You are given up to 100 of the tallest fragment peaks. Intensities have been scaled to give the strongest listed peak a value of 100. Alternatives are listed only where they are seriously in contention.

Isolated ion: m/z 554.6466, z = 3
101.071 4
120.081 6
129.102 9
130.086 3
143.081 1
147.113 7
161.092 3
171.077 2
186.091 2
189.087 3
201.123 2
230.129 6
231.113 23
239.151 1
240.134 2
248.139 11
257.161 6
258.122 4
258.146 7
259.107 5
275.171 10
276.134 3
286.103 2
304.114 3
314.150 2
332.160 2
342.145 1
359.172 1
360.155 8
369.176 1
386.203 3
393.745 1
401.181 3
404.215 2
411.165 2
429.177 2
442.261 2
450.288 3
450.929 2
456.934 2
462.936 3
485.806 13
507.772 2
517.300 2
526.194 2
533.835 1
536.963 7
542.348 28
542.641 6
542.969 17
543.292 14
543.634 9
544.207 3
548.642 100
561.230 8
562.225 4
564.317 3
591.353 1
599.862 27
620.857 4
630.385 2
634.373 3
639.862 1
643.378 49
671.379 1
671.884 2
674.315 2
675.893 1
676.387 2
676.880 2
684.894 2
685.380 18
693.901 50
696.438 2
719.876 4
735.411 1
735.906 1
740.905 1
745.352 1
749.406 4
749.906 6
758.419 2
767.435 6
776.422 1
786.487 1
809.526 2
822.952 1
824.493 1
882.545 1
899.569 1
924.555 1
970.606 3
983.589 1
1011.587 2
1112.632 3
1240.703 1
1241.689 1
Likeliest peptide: QFTSDIALRLLEQK
Est. probability: 99%
Alternative assignments: none close
Mods: none; Elemental formula: C74H124N20O23; Mass error: +1.9 ppm; Bond coverage: 13 of 13; Neutral mass: 1660.918 Da
Fragment matches: 147.113 -> y1, 275.171 -> y2, 404.215 -> y3, 517.300 -> y4, 630.385 -> y5, 786.487 -> y6, 393.745 -> y6(2+), 899.569 -> y7, 450.288 -> y7(2+), 970.606 -> y8, 485.806 -> y8(2+), 542.348 -> y9(2+), 599.862 -> y10(2+), 643.378 -> y11(2+), 693.901 -> y12(2+), 462.936 -> y12(3+), 767.435 -> y13(2+), 276.134 -> b2, 758.419 -> b13(2+), 129.102 -> y1-18, 130.086 -> y1-17, 257.161 -> y2-18, 258.146 -> y2-17, 386.203 -> y3-18, 882.545 -> y7-17, 533.835 -> y9-17(2+), 591.353 -> y10-17(2+), 634.373 -> y11-18(2+), 684.894 -> y12-18(2+), 258.122 -> b2-18, 259.107 -> b2-17, 359.172 -> b3-18, 360.155 -> b3-17, 561.230 -> b5-18, 674.315 -> b6-18, 745.352 -> b7-18, 507.772 -> b9-18(2+), 564.317 -> b10-18(2+), 1240.703 -> b11-18, 1241.689 -> b11-17, 620.857 -> b11-18(2+), 685.380 -> b12-18(2+), 749.406 -> b13-18(2+), 749.906 -> b13-17(2+), 101.071 -> a1, 248.139 -> a2, 548.642 -> precursor-18(3+), 161.092 -> int(TS-28), 171.077 -> int(TS-18), 189.087 -> int(TS), 286.103 -> int(TSD-18), 304.114 -> int(TSD), 120.081 -> imm F, 562.225 -> b5-18 isotope

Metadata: Conditions of this sample: run type: standard; material: synthetic tryptic peptide pool. Spectra were recorded on Orbitrap Fusion ETD using HCD fragmentation. No biological sample was used; the peptides were synthesised.